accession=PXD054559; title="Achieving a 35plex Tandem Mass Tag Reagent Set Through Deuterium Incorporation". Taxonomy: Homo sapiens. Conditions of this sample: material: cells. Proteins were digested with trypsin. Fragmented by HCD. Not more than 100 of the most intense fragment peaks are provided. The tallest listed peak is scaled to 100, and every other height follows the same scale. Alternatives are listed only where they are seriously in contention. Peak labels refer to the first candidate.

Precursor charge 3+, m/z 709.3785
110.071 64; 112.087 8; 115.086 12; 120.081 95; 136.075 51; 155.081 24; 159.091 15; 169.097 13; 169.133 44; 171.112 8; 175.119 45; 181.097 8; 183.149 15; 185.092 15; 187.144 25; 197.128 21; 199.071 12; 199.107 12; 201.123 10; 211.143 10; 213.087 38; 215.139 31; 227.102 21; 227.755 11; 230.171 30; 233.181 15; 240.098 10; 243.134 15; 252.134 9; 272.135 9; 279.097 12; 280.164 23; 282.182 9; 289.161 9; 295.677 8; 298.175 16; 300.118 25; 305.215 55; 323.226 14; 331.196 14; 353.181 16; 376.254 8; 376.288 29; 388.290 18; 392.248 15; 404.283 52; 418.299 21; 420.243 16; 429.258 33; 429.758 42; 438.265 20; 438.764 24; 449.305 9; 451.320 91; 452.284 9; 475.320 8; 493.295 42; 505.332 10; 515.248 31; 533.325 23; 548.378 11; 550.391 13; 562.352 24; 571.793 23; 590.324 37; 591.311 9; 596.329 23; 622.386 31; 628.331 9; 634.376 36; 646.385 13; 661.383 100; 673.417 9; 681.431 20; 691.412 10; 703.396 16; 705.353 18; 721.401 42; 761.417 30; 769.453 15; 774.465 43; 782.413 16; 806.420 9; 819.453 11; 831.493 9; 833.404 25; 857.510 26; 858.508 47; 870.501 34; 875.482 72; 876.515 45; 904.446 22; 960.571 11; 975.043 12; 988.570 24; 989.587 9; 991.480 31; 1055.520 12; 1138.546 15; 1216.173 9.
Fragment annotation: 120.081 = immonium F | 875.482 = b6 | 305.215 = cleaved tag | 175.119 = y1 | 721.401 = b4 | 590.324 = y5 | 634.376 = b3 | 991.480 = y9 | 300.118 = internal-DSP | 833.404 = y7 | 988.570 = b7 | 904.446 = y8 | 418.299 = b1 | 705.353 = y6 | 703.396 = b4-H2O | 353.181 = y6++ | 1138.546 = y10 | 960.571 = a7 | 272.135 = y2-NH3 | 289.161 = y2 | 112.087 = immonium R-NH3
Suggested sequence: (+304.21)-LTDSPGLFSAQDTSLNR
Posterior probability: 0.90
Alternatives: none
Modified residues: a TMTpro tag on the N-terminus; Theoretical neutral mass: 2125.0976 Da; Precursor mass error: +7.6 ppm; Matched intensity: 27%; Bond coverage: 12 of 16; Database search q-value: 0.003; Protein match: Histone-lysine N-methyltransferase ASH1L (ASH1L, Q9NR48); Protein's organism: Homo sapiens; Residues the ladder does not order: T2-D3, P5-G6, T13-L15